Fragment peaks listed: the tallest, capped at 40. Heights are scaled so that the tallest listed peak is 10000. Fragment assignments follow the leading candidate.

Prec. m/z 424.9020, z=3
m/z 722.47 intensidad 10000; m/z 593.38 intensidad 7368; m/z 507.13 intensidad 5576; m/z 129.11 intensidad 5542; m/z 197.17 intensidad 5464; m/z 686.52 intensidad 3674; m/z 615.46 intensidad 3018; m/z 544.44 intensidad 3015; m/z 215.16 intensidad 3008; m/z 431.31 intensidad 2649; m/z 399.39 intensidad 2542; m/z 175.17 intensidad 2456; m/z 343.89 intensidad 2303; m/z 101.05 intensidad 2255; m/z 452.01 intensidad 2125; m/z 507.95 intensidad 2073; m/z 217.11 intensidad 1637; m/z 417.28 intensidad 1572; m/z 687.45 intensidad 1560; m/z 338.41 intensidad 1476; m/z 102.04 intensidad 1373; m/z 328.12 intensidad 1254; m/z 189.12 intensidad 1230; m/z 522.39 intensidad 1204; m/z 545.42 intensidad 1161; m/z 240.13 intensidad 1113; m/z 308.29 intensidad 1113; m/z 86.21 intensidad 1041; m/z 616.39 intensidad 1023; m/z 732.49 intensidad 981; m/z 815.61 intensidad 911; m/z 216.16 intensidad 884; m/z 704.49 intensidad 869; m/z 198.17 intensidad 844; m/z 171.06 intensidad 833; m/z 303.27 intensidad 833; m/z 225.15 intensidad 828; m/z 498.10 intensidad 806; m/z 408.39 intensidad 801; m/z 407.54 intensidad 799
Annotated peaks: y1 (175.17), y2 (303.27), y3 (431.31), y4 (544.44), y5 (615.46), y5^2+ (308.29), y6 (686.52), y6^2+ (343.89), y7 (815.61), y7^2+ (408.39), y8^2+ (452.01), y7-H2O^2+ (399.39), b2-H2O (225.15), a2 (215.16), imm. L/I (86.21), y4 13C (545.42), y5 13C (616.39), y6 13C (687.45)
Sequence: EIQSEAALQKR 0.99
Elemental formula: C53H93N17O19 | Mass error: +0.6 ppm | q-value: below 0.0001 | Organism: Toxoplasma gondii | Precursor neutral mass: 1271.684 Da | Order taken from the database: E1-Q3

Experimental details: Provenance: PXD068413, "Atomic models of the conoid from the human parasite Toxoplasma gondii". Biological source: Toxoplasma gondii. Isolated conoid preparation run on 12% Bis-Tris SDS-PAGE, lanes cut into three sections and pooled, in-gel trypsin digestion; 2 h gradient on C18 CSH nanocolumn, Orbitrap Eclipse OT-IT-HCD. Proteolytic enzyme: trypsin. Instrument | Orbitrap Eclipse. Expect fragment mass errors of up to 0.5 m/z.